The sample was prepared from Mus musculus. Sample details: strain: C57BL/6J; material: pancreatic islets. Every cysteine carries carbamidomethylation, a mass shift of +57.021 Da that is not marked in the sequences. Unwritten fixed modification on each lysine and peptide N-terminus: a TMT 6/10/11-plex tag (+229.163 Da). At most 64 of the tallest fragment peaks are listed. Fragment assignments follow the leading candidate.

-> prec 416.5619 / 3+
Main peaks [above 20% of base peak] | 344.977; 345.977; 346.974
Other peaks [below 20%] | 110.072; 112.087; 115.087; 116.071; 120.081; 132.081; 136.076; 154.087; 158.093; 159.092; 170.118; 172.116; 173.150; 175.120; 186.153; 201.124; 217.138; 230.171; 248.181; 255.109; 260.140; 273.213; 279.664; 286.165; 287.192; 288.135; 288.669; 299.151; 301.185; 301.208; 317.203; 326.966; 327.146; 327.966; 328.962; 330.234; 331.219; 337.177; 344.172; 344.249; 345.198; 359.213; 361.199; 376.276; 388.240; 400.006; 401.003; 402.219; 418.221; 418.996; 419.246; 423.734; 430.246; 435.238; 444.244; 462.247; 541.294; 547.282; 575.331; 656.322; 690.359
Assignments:
175.120,y1
361.199,y2
462.247,y3
575.331,y4
690.359,y5
423.734,y6^2
287.192,b1
402.219,b2
279.664,b3^2
337.177,b4^2
444.244,b6^2
158.093,y1-NH3
344.172,y2-NH3
541.294,b3-NH3
656.322,b4-NH3
435.238,b6-H2O^2
112.087,R-NH3 immonium
159.092,W immonium
230.171,cleaved tag
Best candidate: GDRN[+0.9840]LTWR
Est. probability: 99%
Next best: none
PTMs: deamidation on N4; Theoretical neutral mass: 1246.6621 Da; Error: +1.4 ppm; Share of listed intensity explained: 25%; Organism: Mus musculus